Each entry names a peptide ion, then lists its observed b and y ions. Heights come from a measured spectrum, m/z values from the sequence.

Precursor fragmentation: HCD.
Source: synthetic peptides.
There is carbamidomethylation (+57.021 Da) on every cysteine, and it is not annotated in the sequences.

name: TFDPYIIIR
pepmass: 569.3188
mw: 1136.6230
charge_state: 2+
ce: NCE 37
mz_array: [889.514, 774.487, 677.434, 514.371, 401.287, 387.747, 364.150, 288.203, 249.123, 175.119]
intensity_array: [18, 100, 17, 18, 12, 5, 6, 4, 13, 12]
ion: ["y7", "y6", "y5", "y4", "y3", "y6^2", "b3", "y2", "b2", "y1"]

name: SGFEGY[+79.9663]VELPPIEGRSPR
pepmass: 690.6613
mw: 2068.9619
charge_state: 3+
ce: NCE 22
mz_array: [1062.418, 991.972, 963.461, 949.334, 889.927, 825.406, 820.291, 796.895, 721.223, 675.380, 625.846, 561.325, 504.783, 478.193, 456.257, 421.172, 292.129]
intensity_array: [12, 1, 4, 3, 41, 100, 5, 18, 7, 29, 17, 13, 57, 3, 2, 22, 15]
ion: ["b9", "y17^2", "y16^2", "b8", "y15^2", "y14^2", "b7", "y13^2", "b6", "y12^2", "y11^2", "y10^2", "y9^2", "b5", "y8^2", "b4", "b3"]

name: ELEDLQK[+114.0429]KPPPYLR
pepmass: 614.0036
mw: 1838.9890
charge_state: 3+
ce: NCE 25
mz_array: [1098.579, 970.484, 870.520, 855.981, 799.438, 742.425, 734.917, 728.346, 677.404, 645.372, 620.862, 600.288, 556.832, 549.793, 548.319, 487.203, 435.763, 372.177, 371.716, 323.190, 243.134, 175.119]
intensity_array: [2, 4, 4, 7, 100, 78, 59, 5, 29, 27, 23, 2, 15, 1, 13, 3, 11, 2, 51, 5, 14, 3]
ion: ["b8", "b7", "y7", "y13^2", "y12^2", "y6", "y11^2", "b6", "y10^2", "y5", "y9^2", "b5", "y8^2", "b8^2", "y4", "b4", "y7^2", "b3", "y6^2", "y5^2", "b2", "y1"]

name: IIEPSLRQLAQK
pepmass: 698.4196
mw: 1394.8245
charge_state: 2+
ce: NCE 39
mz_array: [1282.748, 1249.726, 1169.664, 1121.668, 1050.631, 1040.621, 943.568, 937.547, 856.536, 809.488, 743.452, 641.878, 587.351, 585.336, 520.814, 472.288, 459.293, 356.218, 346.208, 275.171, 227.175, 147.113]
intensity_array: [7, 2, 41, 7, 3, 100, 10, 4, 4, 3, 6, 3, 2, 8, 43, 2, 2, 6, 11, 7, 62, 25]
ion: ["y11", "b11", "y10", "b10", "b9", "y9", "y8", "b8", "y7", "b7", "y6", "y11^2", "y5", "y10^2", "y9^2", "y8^2", "y4", "b3", "y3", "y2", "b2", "y1"]

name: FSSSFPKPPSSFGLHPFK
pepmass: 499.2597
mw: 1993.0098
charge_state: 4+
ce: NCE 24
mz_array: [1213.636, 1019.531, 932.499, 845.467, 836.946, 793.430, 781.388, 719.896, 698.398, 671.369, 641.377, 616.321, 607.322, 587.310, 558.795, 558.300, 556.240, 535.268, 529.289, 528.293, 480.266, 466.753, 447.915, 423.237, 409.172, 405.217, 391.234, 322.140, 294.181, 264.650, 235.108, 147.113]
intensity_array: [3, 1, 2, 3, 11, 11, 2, 53, 13, 6, 5, 78, 48, 100, 9, 15, 2, 3, 16, 4, 27, 6, 2, 6, 3, 20, 13, 2, 1, 3, 37, 5]
ion: ["y11", "y9", "y8", "y7", "y15^2", "y14^2", "b7", "y13^2", "y6", "y12^2", "y5", "y17^3", "y11^2", "y16^3", "y10^2", "y15^3", "b5", "b15^3", "y14^3", "y4", "y13^3", "y8^2", "y12^3", "y7^2", "b4", "y11^3", "y3", "b3", "y2", "y4^2", "b2", "y1"]